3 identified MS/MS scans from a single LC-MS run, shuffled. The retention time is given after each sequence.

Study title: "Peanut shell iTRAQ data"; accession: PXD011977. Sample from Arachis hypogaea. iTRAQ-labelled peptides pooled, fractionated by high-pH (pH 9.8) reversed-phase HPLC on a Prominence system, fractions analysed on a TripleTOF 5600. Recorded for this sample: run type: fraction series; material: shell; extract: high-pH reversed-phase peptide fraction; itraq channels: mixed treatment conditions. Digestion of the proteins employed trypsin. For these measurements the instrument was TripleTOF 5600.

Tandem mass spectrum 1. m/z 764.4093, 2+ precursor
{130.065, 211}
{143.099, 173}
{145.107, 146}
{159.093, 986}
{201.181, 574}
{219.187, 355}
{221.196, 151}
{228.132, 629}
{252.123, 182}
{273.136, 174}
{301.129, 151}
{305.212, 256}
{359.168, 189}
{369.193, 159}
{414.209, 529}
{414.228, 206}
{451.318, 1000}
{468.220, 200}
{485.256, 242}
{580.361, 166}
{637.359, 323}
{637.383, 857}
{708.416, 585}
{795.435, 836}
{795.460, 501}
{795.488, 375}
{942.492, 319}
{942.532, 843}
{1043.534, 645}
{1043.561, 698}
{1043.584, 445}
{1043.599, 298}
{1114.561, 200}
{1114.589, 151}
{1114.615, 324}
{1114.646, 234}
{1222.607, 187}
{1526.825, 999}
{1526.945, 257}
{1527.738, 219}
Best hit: LNWATFSAGEK(itraq8) (confidence 99%)
Peak annotations:
ion	m/z
imm(W)	159.093
b2	228.132
int. NW-CO	273.136
int. NW	301.129
intact tag	305.212
b3	414.209
y1	451.318
b4-NH3	468.220
b4	485.256
y2	580.361
y3	637.383
y4	708.416
y5	795.460
y6	942.532
y7	1043.561
y8	1114.615
Eluted at 24.2 min

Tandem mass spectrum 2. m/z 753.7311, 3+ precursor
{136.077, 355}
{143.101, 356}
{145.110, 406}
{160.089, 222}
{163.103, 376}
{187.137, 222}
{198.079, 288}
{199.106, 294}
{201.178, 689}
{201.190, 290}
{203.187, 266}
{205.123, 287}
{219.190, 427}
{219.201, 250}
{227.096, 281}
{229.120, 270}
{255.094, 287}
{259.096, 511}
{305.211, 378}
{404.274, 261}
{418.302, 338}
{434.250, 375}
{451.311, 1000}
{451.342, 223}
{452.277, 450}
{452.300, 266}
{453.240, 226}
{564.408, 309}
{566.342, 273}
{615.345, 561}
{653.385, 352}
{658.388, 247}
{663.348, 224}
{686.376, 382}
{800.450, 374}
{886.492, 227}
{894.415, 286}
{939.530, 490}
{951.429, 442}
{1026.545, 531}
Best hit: (itraq8)-FYAISAEFPEFSN(deam)K(itraq8) (confidence 99%)
Peak annotations:
ion	m/z
imm(Y)	136.077
intact tag	305.211
y1	451.311
b1	452.277
y2	566.342
b2	615.345
y3	653.385
a3	658.388
b3	686.376
y4	800.450
b5	886.492
b6-H2O	939.530
y6	1026.545
Eluted at 51.8 min

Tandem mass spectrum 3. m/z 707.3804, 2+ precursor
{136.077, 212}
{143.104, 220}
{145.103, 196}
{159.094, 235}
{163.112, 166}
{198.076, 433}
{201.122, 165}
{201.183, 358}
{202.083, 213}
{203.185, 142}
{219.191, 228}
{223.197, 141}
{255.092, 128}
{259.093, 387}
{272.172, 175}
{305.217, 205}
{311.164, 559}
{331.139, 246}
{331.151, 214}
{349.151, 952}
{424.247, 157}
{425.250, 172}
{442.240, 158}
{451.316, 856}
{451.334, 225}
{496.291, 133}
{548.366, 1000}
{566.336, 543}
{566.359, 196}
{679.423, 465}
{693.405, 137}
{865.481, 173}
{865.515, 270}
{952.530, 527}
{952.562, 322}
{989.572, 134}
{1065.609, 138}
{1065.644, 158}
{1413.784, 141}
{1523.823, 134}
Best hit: NSFISWIDK(itraq8) (confidence 99%)
Peak annotations:
ion	m/z
imm(W)	159.094
b2	202.083
b3-H2O	331.139
b3	349.151
y4-H2O++	424.247
y1	451.316
y2	566.336
y3	679.423
y4	865.515
y5	952.530
y6	1065.609
Eluted at 34.0 min